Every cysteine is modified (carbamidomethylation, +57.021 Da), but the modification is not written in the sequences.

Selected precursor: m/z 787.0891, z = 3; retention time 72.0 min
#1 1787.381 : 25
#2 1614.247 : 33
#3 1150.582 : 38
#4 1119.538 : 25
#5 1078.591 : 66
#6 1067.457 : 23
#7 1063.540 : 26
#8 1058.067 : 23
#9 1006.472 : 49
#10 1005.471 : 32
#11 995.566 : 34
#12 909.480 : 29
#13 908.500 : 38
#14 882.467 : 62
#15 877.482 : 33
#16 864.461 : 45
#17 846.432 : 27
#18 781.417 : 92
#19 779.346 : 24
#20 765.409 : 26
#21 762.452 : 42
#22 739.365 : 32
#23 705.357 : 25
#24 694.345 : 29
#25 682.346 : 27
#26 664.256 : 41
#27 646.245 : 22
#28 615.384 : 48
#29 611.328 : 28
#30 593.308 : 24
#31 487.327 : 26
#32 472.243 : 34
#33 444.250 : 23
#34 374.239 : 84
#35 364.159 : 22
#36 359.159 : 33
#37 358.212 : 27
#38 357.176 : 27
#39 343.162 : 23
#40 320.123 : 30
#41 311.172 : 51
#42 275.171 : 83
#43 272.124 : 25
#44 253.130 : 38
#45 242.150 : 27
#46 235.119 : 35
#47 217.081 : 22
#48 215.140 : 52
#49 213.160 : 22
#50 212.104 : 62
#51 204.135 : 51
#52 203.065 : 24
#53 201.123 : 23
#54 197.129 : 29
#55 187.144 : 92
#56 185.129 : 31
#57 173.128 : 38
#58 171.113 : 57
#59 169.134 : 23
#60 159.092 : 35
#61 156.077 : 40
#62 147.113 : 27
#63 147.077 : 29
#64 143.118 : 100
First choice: GLGDKPNVTLTLSDADFGALVAGK (very strong)
Modified residues: none
Molecular formula: C104H171N27O35
Calculated mass: 2358.2431 Da
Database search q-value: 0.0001
Protein match: Fatty acid-binding protein (MMYC01_209353, A0A175VR80)
Residues: 66-89
Matched peaks: 147.113: y1; 204.135: y2; 275.171: y3; 374.239: y4; 487.327: y5; 615.384: y7; 762.452: y8; 877.482: y9; 1063.540: y11; 1150.582: y12; 171.113: b2; 343.162: b4; 682.346: b7; 781.417: b8; 882.467: b9; 864.461: b9-H2O; 1078.591: b11-H2O; 143.118: a2; 173.128: int(VT-CO); 185.129: int(AL); 187.144: int(TL-CO); 197.129: int(TL-H2O); 201.123: int(VT); 203.065: int(SD); 212.104: int(PN); 213.160: int(LV); 215.140: int(TL); 242.150: int(GAL); 311.172: int(PNV); 320.123: int(DFG)

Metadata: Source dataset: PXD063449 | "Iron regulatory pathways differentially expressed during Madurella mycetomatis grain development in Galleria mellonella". The biological source of the sample is Madurella mycetomatis. Sample details: strain: MM55; material: mycelia; treatment: iron limitation; time: 7 days; medium: iron-deplete yeast nitrogen base with glucose and glutamine, pH 6.5; extract: SDS lysate, FASP tryptic digest. Protein cleavage by trypsin. Which instrument and fragmentation? Q Exactive and HCD.